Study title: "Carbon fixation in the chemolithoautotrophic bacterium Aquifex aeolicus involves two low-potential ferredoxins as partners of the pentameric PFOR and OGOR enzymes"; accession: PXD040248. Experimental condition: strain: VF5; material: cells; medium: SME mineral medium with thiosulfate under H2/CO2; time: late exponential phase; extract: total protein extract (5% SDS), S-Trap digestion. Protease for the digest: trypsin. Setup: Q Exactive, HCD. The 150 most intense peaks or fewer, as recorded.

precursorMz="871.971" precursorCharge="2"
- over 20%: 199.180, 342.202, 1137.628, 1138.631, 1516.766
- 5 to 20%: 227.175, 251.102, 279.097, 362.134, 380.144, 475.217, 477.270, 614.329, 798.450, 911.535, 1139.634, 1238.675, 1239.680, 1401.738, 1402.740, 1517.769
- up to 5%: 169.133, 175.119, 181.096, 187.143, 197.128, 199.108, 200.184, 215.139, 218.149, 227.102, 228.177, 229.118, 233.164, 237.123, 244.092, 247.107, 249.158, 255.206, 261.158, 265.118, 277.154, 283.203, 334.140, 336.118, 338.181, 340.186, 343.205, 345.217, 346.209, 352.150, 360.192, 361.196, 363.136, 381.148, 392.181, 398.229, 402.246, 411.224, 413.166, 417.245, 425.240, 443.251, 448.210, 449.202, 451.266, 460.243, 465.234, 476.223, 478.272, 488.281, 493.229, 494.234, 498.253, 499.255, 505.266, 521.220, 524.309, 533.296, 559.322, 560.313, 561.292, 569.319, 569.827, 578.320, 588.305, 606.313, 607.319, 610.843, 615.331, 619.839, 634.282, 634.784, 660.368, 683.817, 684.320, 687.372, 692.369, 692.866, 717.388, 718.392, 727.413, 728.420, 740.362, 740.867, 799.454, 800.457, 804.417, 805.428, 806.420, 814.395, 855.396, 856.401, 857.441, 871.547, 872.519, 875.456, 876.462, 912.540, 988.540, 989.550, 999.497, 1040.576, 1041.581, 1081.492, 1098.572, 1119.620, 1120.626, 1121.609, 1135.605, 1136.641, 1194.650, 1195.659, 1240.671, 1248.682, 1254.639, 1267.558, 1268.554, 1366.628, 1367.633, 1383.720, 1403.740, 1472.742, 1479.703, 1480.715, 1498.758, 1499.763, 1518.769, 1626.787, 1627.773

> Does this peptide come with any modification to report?
No, none.

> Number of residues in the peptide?
It contains 14 residues.

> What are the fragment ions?
m/z 1137.628: y9
m/z 1138.631: y9 13C
m/z 199.180: a2
m/z 1516.766: y12
m/z 342.202: b3
m/z 1238.675: y10
m/z 1517.769: y12 13C
m/z 1239.680: y10 13C
m/z 380.144: int DYT
m/z 798.450: y6
m/z 227.175: b2
m/z 1401.738: y11
m/z 362.134: int DYT-18
m/z 1139.634: y9 13C2
m/z 911.535: y7
m/z 614.329: y4
m/z 251.102: int DY-28
m/z 1402.740: y11 13C
m/z 279.097: int DY
m/z 477.270: a4
m/z 493.229: int IDYT
m/z 569.319: y9^2
m/z 727.413: y5
m/z 227.102: int PE
m/z 1040.576: y8
m/z 606.313: b5
m/z 175.119: y1
m/z 1518.769: y12 13C2
m/z 799.454: y6 13C
m/z 343.205: b3 13C
m/z 912.540: y7 13C
m/z 265.118: int YT
m/z 392.181: int IDY
m/z 340.186: int PEI
m/z 451.266: y3
m/z 229.118: int ID
m/z 505.266: b4
m/z 411.224: int PEIA
m/z 338.181: y2
m/z 578.320: a5
m/z 588.305: b5-18
m/z 200.184: a2 13C
m/z 687.372: int PEIAIY
m/z 1041.581: y8 13C
m/z 800.457: y6 13C2
m/z 1499.763: y12-18 13C
m/z 728.420: y5 13C
m/z 524.309: int PEIAI
m/z 199.108: int TP
m/z 615.331: y4 13C
m/z 381.148: int DYT 13C
m/z 1403.740: y11 13C2
m/z 560.313: y9-18^2
m/z 1498.758: y12-18
m/z 247.107: int YT-18
m/z 1119.620: y9-18
m/z 619.839: y10^2
m/z 237.123: int YT-28
m/z 1120.626: y9-18 13C
m/z 478.272: a4 13C
m/z 363.136: int DYT-18 13C
m/z 607.319: b5 13C
m/z 494.234: int IDYT 13C
m/z 692.866: y11-17^2
m/z 692.369: y11-18^2
m/z 181.096: int TP-18
m/z 814.395: b7-18
m/z 228.177: b2 13C
m/z 1383.720: y11-18
m/z 806.420: y13-18^2
m/z 277.154: int IY
m/z 249.158: int IY-28

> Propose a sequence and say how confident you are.
LIDYTPEIAIYLYR
ID confidence: 99%
Probably mixed in: GLVEHFGDPEGEVLFIASGTAAAQAK, charge 3, m/z 872.11; its peaks: y2 218.149, y3 346.209, y4 417.245, y5 488.281, y6 559.322, y7 660.368, y8 717.388, y9 804.417, b8 855.396, y10 875.456, y11 988.540, b10 1081.492, y12 1135.605, b12 1267.558, b13 1366.628, b14 1479.703, b15 1626.787